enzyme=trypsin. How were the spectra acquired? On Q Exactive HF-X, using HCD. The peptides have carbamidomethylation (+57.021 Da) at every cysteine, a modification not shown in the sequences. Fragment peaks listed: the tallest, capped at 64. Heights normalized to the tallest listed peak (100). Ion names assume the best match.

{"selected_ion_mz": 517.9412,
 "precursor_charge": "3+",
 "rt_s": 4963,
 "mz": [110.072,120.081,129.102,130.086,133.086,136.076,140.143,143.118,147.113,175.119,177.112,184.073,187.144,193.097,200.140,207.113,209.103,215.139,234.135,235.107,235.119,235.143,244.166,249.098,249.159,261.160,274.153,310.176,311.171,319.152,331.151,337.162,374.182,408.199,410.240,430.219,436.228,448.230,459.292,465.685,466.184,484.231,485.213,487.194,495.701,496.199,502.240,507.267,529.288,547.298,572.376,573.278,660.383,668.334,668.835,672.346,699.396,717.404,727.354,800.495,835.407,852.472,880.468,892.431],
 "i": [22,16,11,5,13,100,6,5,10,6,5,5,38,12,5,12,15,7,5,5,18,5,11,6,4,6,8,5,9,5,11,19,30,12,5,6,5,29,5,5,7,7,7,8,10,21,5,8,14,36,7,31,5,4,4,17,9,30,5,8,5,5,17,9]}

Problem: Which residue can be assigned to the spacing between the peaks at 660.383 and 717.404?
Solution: The difference is 57.021, which corresponds to glycine (G), residue mass 57.021.

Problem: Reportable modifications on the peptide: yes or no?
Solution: No.

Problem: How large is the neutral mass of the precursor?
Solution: 1550.802 Da, i.e. (m/z − 1.00728) × 3.

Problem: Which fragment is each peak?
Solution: y3 at 374.182, y4 at 502.240, y5 at 573.278, y6 at 672.346, y7 at 835.407, y8 at 892.431, b2 at 235.119, b4 at 448.230, b5 at 547.298, b5^2 at 274.153, b6 at 660.383, b7 at 717.404, b8 at 880.468, y4-H2O at 484.231, y4-NH3 at 485.213, b3-H2O at 331.151, b4-H2O at 430.219, b5-H2O at 529.288, b7-H2O at 699.396, a8 at 852.472, internal-HA at 209.103, internal-PNV at 311.171, internal-AQH at 337.162, internal-AQHA at 408.199, internal-PNVV at 410.240, internal-VAQH at 436.228, H immonium at 110.072, F immonium at 120.081, Y immonium at 136.076

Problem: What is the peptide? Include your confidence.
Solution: HPNVVIGYVAQHAF
Certainty: 99%

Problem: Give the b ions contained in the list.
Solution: b2, b4, b5, b6, b7 and b8.

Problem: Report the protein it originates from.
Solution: Elongation factor 3 (A0A0F7SH72), residues 734 to 747.

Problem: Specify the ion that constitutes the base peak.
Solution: m/z 136.076 = Y immonium; the immonium ion of tyrosine.